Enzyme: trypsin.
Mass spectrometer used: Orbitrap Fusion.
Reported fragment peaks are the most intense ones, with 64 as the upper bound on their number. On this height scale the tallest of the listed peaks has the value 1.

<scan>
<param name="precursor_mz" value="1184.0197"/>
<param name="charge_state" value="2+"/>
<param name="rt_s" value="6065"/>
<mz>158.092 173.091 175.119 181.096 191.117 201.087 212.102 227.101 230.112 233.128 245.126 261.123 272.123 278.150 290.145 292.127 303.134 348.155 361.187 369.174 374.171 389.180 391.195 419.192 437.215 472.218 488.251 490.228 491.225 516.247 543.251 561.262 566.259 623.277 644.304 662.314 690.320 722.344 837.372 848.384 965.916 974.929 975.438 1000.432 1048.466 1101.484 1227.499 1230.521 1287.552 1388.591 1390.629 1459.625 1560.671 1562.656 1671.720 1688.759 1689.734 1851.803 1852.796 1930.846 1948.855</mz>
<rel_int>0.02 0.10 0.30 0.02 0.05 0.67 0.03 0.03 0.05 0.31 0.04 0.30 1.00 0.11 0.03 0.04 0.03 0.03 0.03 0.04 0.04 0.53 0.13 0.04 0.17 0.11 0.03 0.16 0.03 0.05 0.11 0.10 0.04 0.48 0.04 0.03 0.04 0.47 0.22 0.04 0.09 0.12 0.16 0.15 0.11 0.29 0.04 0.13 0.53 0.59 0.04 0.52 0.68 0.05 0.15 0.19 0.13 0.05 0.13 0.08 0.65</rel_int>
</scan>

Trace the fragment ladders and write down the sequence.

Precursor at m/z 1184.0197 and 2+, hence neutral mass 2366.025 Da.

Start at 19.018 (water plus a proton) and follow the y series from the C-terminus:
y1 175.119: +156.101 = R
y2 290.145: +115.026 = D
y3 437.215: +147.070 = F
y4 566.259: +129.044 = E
y5 623.277: +57.018 = G
y6 722.344: +99.067 = V
y7 837.372: +115.028 = D
y8 1000.432: +163.060 = Y
y9 1101.484: +101.052 = T
y10 1230.521: +129.037 = E
y11 1287.552: +57.031 = G
y12 1388.591: +101.039 = T
y13 1459.625: +71.034 = A
y14 1560.671: +101.046 = T
y16 1851.803: +291.132 = maybe Q + Y; order not shown
y17 1948.855: +97.052 = P
Delta (MH+ - last y): 418.18 = an unresolved gap

b series | from N-terminus | start H+ (1.007):
b2 201.087: +200.080 = maybe A + E; order not shown
b3 272.123: +71.036 = A
b4 419.192: +147.069 = F
b5 516.247: +97.055 = P
b(n) 1930.846: +1414.599 = an unresolved gap
From the final b ion to the whole peptide (MH+ minus water): 418.18 = an unresolved gap

That gives <gap 200.080>AFP<gap 291.132>TATGETYDVGEFDR; these steps do not settle the rest.

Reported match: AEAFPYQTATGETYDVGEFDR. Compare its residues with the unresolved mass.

200.080 Da is AE, whose residues add up to 200.080.
291.132 Da is YQ, whose residues add up to 291.122.
Total: 2366.034 Da calculated, 2366.025 Da from the precursor.

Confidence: 99%
Fragment matches: 175.119 -> y1+ +R; 290.145 -> y2+ +D; 437.215 -> y3+ +F; 566.259 -> y4+ +E; 623.277 -> y5+ +G; 722.344 -> y6+ +V; 837.372 -> y7+ +D; 1000.432 -> y8+ +Y; 1101.484 -> y9+ +T; 1230.521 -> y10+ +E; 1287.552 -> y11+ +G; 1388.591 -> y12+ +T; 1459.625 -> y13+ +A; 1560.671 -> y14+ +T; 1851.803 -> y16+ +YQ; 1948.855 -> y17+ +P; 974.929 -> y17++; 1048.466 -> y18++ +F; 201.087 -> b2+ +AE; 272.123 -> b3+ +A; 419.192 -> b4+ +F; 516.247 -> b5+ +P; 1930.846 -> b18+; 158.092 -> y1-NH3+; 1671.720 -> y15-NH3+; 965.916 -> y17-H2O++; 173.091 -> a2+; 391.195 -> a4+; 488.251 -> a5+; 212.102 -> int. QT-H2O; 230.112 -> int. QT; 233.128 -> int. PY-CO; 245.126 -> int. FP; 261.123 -> int. PY; 292.127 -> int. YQ; 348.155 -> int. EAF; 389.180 -> int. PYQ; 490.228 -> int. PYQT; 561.262 -> int. PYQTA; 662.314 -> int. PYQTAT; 975.438 -> y17++ isotope